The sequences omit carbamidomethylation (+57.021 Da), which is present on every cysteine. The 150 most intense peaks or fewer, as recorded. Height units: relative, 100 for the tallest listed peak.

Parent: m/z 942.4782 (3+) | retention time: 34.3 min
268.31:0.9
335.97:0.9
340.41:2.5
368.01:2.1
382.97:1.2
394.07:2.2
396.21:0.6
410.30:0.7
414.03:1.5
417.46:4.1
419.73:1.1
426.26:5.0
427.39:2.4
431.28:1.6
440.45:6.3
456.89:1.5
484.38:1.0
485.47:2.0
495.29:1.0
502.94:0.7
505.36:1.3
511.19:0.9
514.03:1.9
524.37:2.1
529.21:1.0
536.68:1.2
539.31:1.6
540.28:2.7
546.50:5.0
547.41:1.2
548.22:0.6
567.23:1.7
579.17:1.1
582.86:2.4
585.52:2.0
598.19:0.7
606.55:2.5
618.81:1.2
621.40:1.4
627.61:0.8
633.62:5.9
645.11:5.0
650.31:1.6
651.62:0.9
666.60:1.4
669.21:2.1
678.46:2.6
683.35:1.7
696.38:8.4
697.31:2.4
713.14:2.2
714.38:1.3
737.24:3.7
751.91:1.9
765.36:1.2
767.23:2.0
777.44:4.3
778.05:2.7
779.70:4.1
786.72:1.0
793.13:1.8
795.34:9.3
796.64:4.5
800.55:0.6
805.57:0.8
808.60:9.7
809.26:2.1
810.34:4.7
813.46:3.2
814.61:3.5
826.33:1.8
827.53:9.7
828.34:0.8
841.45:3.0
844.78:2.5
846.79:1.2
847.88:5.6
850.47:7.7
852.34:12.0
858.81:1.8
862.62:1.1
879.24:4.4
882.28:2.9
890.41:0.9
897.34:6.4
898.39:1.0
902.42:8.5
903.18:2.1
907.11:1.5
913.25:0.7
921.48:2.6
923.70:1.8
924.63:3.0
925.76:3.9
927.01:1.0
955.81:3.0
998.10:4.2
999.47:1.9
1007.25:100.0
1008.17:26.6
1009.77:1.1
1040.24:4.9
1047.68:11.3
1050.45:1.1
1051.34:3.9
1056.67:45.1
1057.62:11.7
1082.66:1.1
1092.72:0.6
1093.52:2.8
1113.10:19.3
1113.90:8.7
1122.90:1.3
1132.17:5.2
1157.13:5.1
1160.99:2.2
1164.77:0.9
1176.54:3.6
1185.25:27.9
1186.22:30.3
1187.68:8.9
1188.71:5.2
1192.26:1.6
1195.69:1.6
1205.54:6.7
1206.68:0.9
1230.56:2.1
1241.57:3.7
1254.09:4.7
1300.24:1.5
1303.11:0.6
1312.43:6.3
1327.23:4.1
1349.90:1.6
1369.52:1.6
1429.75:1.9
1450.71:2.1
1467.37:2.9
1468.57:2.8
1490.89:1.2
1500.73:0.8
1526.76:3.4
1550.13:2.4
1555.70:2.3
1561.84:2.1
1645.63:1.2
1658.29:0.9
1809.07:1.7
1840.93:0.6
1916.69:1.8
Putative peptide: VGDGQGSIVPLSQSAEIHEIYVGANER
Match probability: 0.99
Other possibilities: nothing close
PTMs: none; Error: +4.8 ppm; Cleavages seen: 9 of 26; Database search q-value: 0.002; Taxon: Trypanosoma brucei; Measured neutral mass: 2824.413 Da; Order not fixed by the main ion series: V1-D3, G4-Q5, G6-S7, P10-L11, S12-I17, H18-E19, Y21-R27
Annotated peaks: 1007.25 (y18++), 1056.67 (y19++), 1185.25 (y22++), 1113.10 (y20++), 852.34 (y24+++), 1047.68 (y19-H2O++), 808.60 (y7), 827.53 (y23-H2O+++ or y23-NH3+++), 795.34 (b9-H2O), 1187.68 (y10), 902.42 (y16++), 696.38 (b8-H2O), 1188.71 (y10 13C), 813.46 (b9), 1093.52 (b12-NH3), 921.48 (y8)

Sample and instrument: Organism: Trypanosoma brucei. Cell lysate passed over TbUMSBP2 affinity column; high-salt eluates separated by SDS-PAGE, bands excised and trypsin-digested; peptides analysed by LC-MS/MS on LTQ Orbitrap. The peptides result from digestion with trypsin. Acquisition details: instrument LTQ Orbitrap, fragmentation CID. Fragment m/z values are accurate only to about 0.5.